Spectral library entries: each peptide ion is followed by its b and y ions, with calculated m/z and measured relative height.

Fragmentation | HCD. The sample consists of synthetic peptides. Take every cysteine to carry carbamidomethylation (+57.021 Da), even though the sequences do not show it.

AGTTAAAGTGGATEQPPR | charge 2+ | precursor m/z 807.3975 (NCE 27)
175.1190|2 <y_1>;230.1135|2 <b_3>;272.1717|5 <y_2>
331.1612|6 <b_4>;369.2245|74 <y_3>;402.1983|15 <b_5>
473.2354|20 <b_6>;497.2831|18 <y_4>;544.2725|17 <b_7>
601.2940|6 <b_8>;606.8020|3 <y_13++>;626.3256|6 <y_5>
642.3206|3 <y_14++>;692.8444|3 <y_15++>;702.3417|9 <b_9>
727.3734|14 <y_6>;759.3632|3 <b_10>;798.4105|47 <y_7>
855.4319|20 <y_8>;912.4534|61 <y_9>;988.4694|3 <b_13>
1013.5010|26 <y_10>;1070.5225|100 <y_11>;1141.5596|68 <y_12>
1212.5967|51 <y_13>;1245.5706|10 <b_15>;1283.6339|11 <y_14>

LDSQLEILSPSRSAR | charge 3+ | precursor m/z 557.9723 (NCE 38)
175.1190|30 <y_1>;229.1183|47 <b_2>;246.1561|2 <y_2>
316.1503|4 <b_3>;333.1881|10 <y_3>;337.1906|12 <y_6++>
380.7067|24 <y_7++>;437.2487|32 <y_8++>;444.2089|7 <b_4>
493.7907|67 <y_9++>;558.3120|87 <y_10++>;576.3212|1 <y_5>
614.8541|100 <y_11++>;670.3644|29 <b_12++>;673.3740|12 <y_6>
678.8834|15 <y_12++>;686.3356|1 <b_6>;713.8804|7 <b_13++>
722.3994|87 <y_13++>;760.4060|15 <y_7>;779.9128|48 <y_14++>
873.4901|12 <y_8>;986.5742|4 <y_9>;1115.6167|3 <y_10>

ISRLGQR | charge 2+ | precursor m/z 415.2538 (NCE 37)
175.1190|100 <y_1>;201.1234|8 <b_2>;315.1957|6 <y_5++>
357.2245|13 <b_3>;358.7117|9 <y_6++>;360.1990|15 <y_3>
473.2831|30 <y_4>;655.3886|10 <b_6>

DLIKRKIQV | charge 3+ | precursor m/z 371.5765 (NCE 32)
118.0863|38 <y_1>;229.1183|67 <b_2>;246.1448|8 <y_2>
313.7029|4 <b_5++>;322.2161|4 <y_5++>;342.2024|5 <b_3>
377.7503|30 <b_6++>;386.2636|30 <y_6++>;434.2924|81 <b_7++>
442.8056|100 <y_7++>;487.3239|5 <y_4>;498.3217|5 <b_8++>
499.3477|18 <y_8++>;626.3984|20 <b_5>;643.4250|21 <y_5>
754.4934|30 <b_6>;771.5200|30 <y_6>;867.5775|4 <b_7>

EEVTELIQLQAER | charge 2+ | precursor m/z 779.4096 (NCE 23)
175.1190|11 <y_1>;259.0925|29 <b_2>;304.1616|12 <y_2>
358.1609|20 <b_3>;375.1987|38 <y_3>;459.2086|9 <b_4>
485.7876|1 <y_8++>;503.2572|45 <y_4>;550.3090|1 <y_9++>
588.2512|16 <b_5>;600.8328|8 <y_10++>;616.3413|46 <y_5>
650.3670|9 <y_11++>;701.3352|34 <b_6>;744.3999|100 <y_6>
814.4193|24 <b_7>;857.4839|84 <y_7>;942.4778|12 <b_8>
970.5680|56 <y_8>;1055.5619|13 <b_9>;1099.6106|28 <y_9>
1183.6205|8 <b_10>;1200.6583|38 <y_10>;1254.6576|3 <b_11>
1299.7267|10 <y_11>;1383.7002|2 <b_12>

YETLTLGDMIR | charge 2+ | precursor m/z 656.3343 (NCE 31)
175.1190|9 <y_1>;288.2030|3 <y_2>;293.1132|78 <b_2>
352.6916|1 <y_6++>;394.1609|40 <b_3>;403.2155|1 <y_7++>
419.2435|19 <y_3>;459.7575|1 <y_8++>;507.2449|3 <b_4>
534.2704|8 <y_4>;591.2919|78 <y_5>;608.2926|3 <b_5>
704.3760|54 <y_6>;721.3767|1 <b_6>;778.3981|1 <b_7>
805.4236|100 <y_7>;918.5077|32 <y_8>;1019.5554|74 <y_9>
1148.5980|8 <y_10>

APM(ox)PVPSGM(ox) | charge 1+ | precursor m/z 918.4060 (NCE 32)
166.0532|2 <y_1>;169.0972|3 <b_2>;223.0747|7 <y_2>
310.1067|5 <y_3>;316.1326|12 <b_3>;407.1595|100 <y_4>
413.1853|7 <b_4>;506.2279|2 <y_5>;512.2537|41 <b_5>
603.2807|21 <y_6>;609.3065|1 <b_6>;696.3385|1 <b_7>
750.3161|1 <y_7>;753.3600|1 <b_8>;847.3688|1 <y_8>